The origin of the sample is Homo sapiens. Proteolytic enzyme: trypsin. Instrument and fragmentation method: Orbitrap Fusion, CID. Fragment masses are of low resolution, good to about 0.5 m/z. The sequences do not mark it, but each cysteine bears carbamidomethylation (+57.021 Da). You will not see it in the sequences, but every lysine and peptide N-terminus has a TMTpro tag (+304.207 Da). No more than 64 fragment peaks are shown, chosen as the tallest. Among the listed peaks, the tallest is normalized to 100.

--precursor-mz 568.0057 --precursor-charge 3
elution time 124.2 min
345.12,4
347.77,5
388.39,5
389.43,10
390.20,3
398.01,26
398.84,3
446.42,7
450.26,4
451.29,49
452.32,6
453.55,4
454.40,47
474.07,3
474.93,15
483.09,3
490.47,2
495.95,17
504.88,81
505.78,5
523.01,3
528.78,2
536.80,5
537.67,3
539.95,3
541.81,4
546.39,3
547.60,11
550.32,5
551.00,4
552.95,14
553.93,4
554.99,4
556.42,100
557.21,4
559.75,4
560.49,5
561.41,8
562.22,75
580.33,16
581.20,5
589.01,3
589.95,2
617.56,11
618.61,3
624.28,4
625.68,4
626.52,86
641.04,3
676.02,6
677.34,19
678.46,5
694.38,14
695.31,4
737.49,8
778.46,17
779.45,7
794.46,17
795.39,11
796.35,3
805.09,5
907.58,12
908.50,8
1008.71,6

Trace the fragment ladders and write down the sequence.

Neutral mass 1700.995 Da (precursor m/z 568.0057, 3+).

The y-ion series, read from the C-terminus, with a start of 19.018 (water plus a proton):
y1 451.29: +432.27 = K(+304.21)
y2 580.33: +129.04 = E
y3 694.38: +114.05 = N
y4 795.39: +101.01 = T
Remainder from the last y ion to MH+: 906.61 = an unresolved gap

b series | from N-terminus | start H+ (1.007):
b(n) 624.28: +623.27 = a mass that would fit R + Y, after taking off the terminal +304.21
b(n) 737.49: +113.21 = L/I
b(n) 794.46: +56.97 = G
b(n) 907.58: +113.12 = L/I
b(n) 1008.71: +101.13 = T
Delta mass, final b ion to full peptide (MH+ minus water): 675.28 = an unresolved gap

So far the sequence reads <gap 623.27>LGLTNEK, with masses in place of the unread parts. Read L as L or I.

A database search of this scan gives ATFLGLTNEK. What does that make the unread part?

The gap of 623.27 is (tmtpro)-ATF, calculated 623.360.
Peptide mass: 1700.996 Da (calculated).

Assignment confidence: 99%
Matched peaks: 451.29: y1 | 580.33: y2 | 694.38: y3 | 795.39: y4 | 539.95: y7^2 | 624.28: b3 | 737.49: b4 | 794.46: b5 | 398.01: b5^2 | 907.58: b6 | 454.40: b6^2 | 1008.71: b7 | 504.88: b7^2 | 626.52: b9^2 | 677.34: y3-NH3 | 778.46: y4-NH3 | 495.95: b7-H2O^2 | 552.95: b8-H2O^2 | 617.56: b9-H2O^2 | 452.32: y1 iso1 | 581.20: y2 iso1 | 678.46: y3-NH3 iso1 | 695.31: y3 iso1 | 779.45: y4-NH3 iso1 | 796.35: y4 iso1